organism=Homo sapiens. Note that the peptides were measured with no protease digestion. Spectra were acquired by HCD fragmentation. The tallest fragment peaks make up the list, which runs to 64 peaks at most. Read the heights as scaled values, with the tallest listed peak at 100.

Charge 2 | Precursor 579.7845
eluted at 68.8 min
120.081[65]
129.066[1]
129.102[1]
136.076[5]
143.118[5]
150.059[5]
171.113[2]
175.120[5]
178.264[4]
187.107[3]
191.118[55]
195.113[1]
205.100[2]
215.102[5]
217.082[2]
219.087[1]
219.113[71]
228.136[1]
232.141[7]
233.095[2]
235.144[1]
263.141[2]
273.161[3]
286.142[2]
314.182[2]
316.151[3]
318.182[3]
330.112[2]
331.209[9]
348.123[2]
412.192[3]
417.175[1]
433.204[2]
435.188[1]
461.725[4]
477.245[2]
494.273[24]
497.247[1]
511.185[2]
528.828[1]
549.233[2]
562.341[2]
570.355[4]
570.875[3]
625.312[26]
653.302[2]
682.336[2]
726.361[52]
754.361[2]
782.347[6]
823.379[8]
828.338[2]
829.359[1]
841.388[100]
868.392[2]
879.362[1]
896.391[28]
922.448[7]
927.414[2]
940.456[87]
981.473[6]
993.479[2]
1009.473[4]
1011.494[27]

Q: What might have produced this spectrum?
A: FAVDTMYVGR, very strong

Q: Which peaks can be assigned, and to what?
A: y7 841.39, y8 940.46, b2 219.11, Imm-F 120.08, a2 191.12, y6 726.36, y9 1011.49, y5 625.31, y4 494.27, y3 331.21, y7-18 823.38, y2 232.14, y8-18 922.45, internal-AV-28 143.12, y1 175.12, internal-VD 215.10, Imm-Y 136.08, y8-18^2 461.73, internal-VD-28 187.11, b3 318.18, internal-VDT 316.15, y7-18^2 412.19, internal-YV 263.14, b4 433.20, internal-DTM 348.12, internal-DTMY 511.19, internal-AVD 286.14, internal-AV 171.11, internal-TM 233.10, y3-17 314.18, y9-18 993.48, internal-TM-28 205.10, internal-DTM-18 330.11, internal-DT 217.08, y4-17 477.25, internal-YV-28 235.14, y9-18^2 497.25

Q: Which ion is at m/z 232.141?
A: The signal at m/z 232.141 corresponds to y2, namely the last 2 residues (GR), charge 1+.

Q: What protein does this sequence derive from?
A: Protein YIF1B (YIF1B, Q5BJH7), residues 113 to 122.

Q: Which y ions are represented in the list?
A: y1, y2, y3, y4, y5, y6, y7, y8 and y9.

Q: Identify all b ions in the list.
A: b2, b3 and b4.